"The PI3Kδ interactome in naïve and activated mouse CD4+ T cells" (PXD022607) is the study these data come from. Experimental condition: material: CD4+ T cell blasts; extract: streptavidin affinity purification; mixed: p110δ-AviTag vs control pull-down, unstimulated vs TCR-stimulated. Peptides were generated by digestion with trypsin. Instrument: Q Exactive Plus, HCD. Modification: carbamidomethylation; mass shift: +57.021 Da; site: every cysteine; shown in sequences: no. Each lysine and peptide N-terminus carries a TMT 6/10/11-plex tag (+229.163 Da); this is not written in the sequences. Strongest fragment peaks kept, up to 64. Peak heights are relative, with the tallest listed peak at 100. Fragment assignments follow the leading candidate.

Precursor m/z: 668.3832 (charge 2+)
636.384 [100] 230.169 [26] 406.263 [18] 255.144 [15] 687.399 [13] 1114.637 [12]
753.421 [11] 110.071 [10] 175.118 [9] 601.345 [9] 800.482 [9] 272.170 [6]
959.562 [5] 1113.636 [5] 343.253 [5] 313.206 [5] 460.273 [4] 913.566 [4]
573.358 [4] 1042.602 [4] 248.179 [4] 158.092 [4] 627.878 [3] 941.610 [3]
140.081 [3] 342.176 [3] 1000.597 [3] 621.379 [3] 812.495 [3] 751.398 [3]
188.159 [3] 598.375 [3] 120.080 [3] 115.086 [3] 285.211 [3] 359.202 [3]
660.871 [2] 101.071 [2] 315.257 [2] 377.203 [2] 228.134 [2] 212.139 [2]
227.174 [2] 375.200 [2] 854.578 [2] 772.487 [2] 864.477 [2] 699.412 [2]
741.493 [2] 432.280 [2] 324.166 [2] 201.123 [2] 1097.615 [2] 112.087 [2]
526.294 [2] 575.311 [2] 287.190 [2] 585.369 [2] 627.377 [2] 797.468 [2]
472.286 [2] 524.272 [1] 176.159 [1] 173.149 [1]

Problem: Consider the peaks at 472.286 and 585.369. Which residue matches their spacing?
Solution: The residue matching the gap of 113.083 is leucine or isoleucine (L/I), residue mass 113.084.

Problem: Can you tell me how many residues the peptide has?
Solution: It contains 9 residues.

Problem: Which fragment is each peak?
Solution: {"175.12": "y1+", "272.17": "y2+", "359.20": "y3+", "472.29": "y4+", "585.37": "y5+", "699.41": "y6+", "812.50": "y7+", "959.56": "y8+", "377.20": "b1+", "524.27": "b2+", "751.40": "b4+", "864.48": "b5+", "158.09": "y1-NH3+", "255.14": "y2-NH3+", "342.18": "y3-NH3+", "228.13": "y4-NH3++", "460.27": "b2-CH4SO+", "573.36": "b3-CH4SO+", "687.40": "b4-CH4SO+", "800.48": "b5-CH4SO+", "913.57": "b6-CH4SO+", "1000.60": "b7-CH4SO+", "636.38": "precursor-CH4SO++", "112.09": "Imm-R-NH3", "120.08": "Imm-F", "230.17": "intact tag"}

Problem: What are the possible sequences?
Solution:
* M[Oxidation]FLNLLSPR (99%)

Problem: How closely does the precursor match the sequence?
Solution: The error is -4.9 ppm, given a calculated m/z of 668.3864.